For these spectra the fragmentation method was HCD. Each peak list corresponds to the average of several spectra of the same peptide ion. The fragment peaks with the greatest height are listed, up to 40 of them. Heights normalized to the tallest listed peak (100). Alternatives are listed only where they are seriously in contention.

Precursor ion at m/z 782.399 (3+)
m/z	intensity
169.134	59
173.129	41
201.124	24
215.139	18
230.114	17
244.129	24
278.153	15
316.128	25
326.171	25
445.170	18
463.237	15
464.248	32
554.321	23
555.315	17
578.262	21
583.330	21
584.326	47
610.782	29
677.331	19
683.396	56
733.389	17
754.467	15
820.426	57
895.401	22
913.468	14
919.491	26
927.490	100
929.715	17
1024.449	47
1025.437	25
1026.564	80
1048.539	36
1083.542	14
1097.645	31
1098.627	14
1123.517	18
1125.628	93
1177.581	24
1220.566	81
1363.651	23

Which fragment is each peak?
463.237 (y4) | 578.262 (y5) | 677.331 (y6) | 895.401 (y8) | 1024.449 (y9) | 1123.517 (y10) | 1220.566 (y11) | 610.782 (y11++) | 201.124 (b2) | 927.490 (b8) | 464.248 (b8++) | 1026.564 (b9) | 1125.628 (b10) | 173.129 (a2) | 1097.645 (a10) | 326.171 (internal PVE) | 1025.437 (y9 isotope)

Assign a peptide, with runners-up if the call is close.
LSDRLNIDVVPVESMVDQMGK
Estimated confidence: 0.99

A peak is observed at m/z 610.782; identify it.
The peak at m/z 610.782 is assigned to y11++, which represents the last 11 residues (PVESMVDQMGK), charge 2+.